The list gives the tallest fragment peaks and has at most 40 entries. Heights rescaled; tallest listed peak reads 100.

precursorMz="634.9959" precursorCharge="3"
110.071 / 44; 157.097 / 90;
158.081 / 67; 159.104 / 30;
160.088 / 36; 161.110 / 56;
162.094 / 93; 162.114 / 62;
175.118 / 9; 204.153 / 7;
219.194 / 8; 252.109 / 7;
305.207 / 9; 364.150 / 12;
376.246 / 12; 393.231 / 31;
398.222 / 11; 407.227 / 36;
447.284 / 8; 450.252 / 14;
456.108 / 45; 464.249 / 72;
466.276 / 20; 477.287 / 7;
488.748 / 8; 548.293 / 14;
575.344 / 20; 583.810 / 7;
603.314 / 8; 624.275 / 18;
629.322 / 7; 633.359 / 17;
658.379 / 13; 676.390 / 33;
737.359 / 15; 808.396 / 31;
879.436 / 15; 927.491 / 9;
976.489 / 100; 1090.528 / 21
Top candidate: [+304.2054]-AAQTHNPAALSTTC[+57.0215]R (almost certain)
Modified residues: an iTRAQ 8-plex tag on the N-terminus and carbamidomethylation on C14
Chemical formula: C71[13C]7H131N26[15N]O26S
Precursor mass error: -1.4 ppm
Explained intensity: 45%
Backbone bonds with an ion: 11 of 14
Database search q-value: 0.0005
From protein: Uncharacterized protein (PHATRDRAFT_49647, B7GBB7)
Residues: 586-600
Stretches of unproven order: S11-C14
Labelled peaks:
110.071 / 44 = imm(H); 157.097 / 90 = none;
158.081 / 67 = none; 159.104 / 30 = none;
160.088 / 36 = none; 161.110 / 56 = none;
162.094 / 93 = none; 162.114 / 62 = none;
175.118 / 9 = y1+; 204.153 / 7 = none;
219.194 / 8 = none; 252.109 / 7 = int(HN);
305.207 / 9 = none; 364.150 / 12 = none;
376.246 / 12 = b1+; 393.231 / 31 = none;
398.222 / 11 = b5-H2O++; 407.227 / 36 = b5++;
447.284 / 8 = b2+; 450.252 / 14 = none;
456.108 / 45 = none; 464.249 / 72 = b6++;
466.276 / 20 = none; 477.287 / 7 = none;
488.748 / 8 = y9++; 548.293 / 14 = b8++;
575.344 / 20 = b3+; 583.810 / 7 = b9++;
603.314 / 8 = none; 624.275 / 18 = y5+;
629.322 / 7 = p-NH3+++; 633.359 / 17 = none;
658.379 / 13 = b4-H2O+; 676.390 / 33 = b4+;
737.359 / 15 = y6+; 808.396 / 31 = y7+;
879.436 / 15 = y8+; 927.491 / 9 = b6+;
976.489 / 100 = y9+; 1090.528 / 21 = y10+

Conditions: The analysed material came from Phaeodactylum tricornutum. Sample details: material: cells. The digest was prepared with trypsin. Measurements were performed with LTQ Orbitrap Velos as the instrument.